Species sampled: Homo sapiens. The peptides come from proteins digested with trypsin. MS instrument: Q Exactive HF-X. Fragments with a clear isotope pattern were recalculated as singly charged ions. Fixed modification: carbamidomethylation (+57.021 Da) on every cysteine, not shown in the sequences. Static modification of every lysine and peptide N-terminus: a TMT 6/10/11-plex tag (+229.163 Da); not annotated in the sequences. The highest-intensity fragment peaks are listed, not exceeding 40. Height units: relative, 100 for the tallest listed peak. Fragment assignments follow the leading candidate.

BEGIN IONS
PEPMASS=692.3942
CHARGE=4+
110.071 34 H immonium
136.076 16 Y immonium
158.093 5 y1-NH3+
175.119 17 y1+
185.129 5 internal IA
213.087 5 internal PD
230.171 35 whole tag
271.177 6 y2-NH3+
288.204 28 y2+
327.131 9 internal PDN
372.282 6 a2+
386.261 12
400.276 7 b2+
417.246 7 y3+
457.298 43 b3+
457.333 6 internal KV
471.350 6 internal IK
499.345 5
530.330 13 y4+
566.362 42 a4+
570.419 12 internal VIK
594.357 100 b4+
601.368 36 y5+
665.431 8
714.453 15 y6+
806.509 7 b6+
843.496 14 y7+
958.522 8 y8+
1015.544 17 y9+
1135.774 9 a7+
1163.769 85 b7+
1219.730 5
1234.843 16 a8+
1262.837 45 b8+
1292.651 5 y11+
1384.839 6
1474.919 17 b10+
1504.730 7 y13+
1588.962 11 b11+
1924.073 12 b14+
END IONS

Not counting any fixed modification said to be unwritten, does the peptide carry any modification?
None.

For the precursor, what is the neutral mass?
That works out to 2765.548 Da: (m/z − 1.00728) × 4.

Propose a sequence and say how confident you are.
GIGHVIKVPDNYGDEIAIELR
P(correct): 99%

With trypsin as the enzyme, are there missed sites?
Number missed: 1, directly after K7.

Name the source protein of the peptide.
Regulator of nonsense transcripts 1 (UPF1, Q92900), residues 387 to 407.

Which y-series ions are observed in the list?
y1, y2, y3, y4, y5, y6, y7, y8, y9, y11 and y13.

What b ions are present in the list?
b2, b3, b4, b6, b7, b8, b10, b11 and b14.